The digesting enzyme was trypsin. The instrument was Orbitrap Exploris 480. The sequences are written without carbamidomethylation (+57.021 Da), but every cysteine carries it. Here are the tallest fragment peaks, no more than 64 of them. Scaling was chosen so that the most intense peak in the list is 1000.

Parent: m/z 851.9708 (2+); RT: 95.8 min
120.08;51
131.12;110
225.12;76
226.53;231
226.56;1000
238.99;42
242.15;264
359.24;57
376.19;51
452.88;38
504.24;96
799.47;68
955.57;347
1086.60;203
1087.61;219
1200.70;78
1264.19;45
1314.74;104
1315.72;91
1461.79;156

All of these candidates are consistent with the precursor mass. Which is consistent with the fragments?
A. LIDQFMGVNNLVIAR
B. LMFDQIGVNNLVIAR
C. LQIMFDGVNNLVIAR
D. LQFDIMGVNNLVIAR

D

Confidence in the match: firm
What each peak is: F immonium = 120.08; b(2)-NH3 = 225.12; b(2) = 242.15; y(3) = 359.24; int(FDI) = 376.19; b(4) = 504.24; y(7) = 799.47; y(9) = 955.57; y(10) = 1086.60; y(10) M+1 = 1087.61; y(13) = 1461.79